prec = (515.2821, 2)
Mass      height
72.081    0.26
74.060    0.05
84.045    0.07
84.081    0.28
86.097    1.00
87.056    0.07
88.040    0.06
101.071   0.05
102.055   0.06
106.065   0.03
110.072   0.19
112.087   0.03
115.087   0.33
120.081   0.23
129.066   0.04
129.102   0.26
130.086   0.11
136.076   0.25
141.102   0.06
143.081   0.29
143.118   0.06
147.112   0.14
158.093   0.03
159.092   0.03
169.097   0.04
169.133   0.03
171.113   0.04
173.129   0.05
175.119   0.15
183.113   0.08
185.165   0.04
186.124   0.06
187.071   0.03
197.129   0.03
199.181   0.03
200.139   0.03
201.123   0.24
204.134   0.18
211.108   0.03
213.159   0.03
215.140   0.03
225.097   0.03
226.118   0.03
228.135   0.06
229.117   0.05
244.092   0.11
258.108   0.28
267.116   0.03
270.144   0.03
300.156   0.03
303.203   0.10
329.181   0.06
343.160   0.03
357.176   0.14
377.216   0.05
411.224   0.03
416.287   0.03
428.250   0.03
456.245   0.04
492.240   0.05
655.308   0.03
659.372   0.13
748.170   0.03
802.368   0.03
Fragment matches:
- 72.081: immonium V
- 84.081: immonium K-NH3
- 86.097: immonium L/I
- 88.040: immonium D
- 101.071: GA-CO internal
- 115.087: a2
- 129.066: GA internal
- 129.102: y1-H2O
- 130.086: y1-NH3
- 143.081: b2
- 143.118: IG-CO internal
- 147.112: y1
- 171.113: IG internal
- 185.165: LV-CO internal
- 186.124: y2-H2O
- 187.071: AD internal
- 201.123: DI-CO internal
- 204.134: y2
- 213.159: LV internal
- 229.117: DI internal
- 244.092: GAD internal
- 258.108: b3
- 300.156: ADI internal
- 303.203: y3
- 357.176: ADIG internal
- 416.287: y4
- 659.372: y7
Suggested sequence: AADIGADLVGK (prob. 99%)
Calculated monoisotopic mass: 1028.5502 Da | Cleavages seen: 7 of 10 | Neutral mass: 1028.550 Da

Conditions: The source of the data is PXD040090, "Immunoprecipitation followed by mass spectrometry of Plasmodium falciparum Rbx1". The biological source of the sample is Plasmodium falciparum 3D7. Sample conditions: genotype: episomal PfRbx1-myc expression; treatment: Myc-Trap immunoprecipitation; extract: anti-Myc immunoprecipitate eluate. Proteolysis was carried out with trypsin. Instrument and fragmentation method: Q Exactive HF, HCD.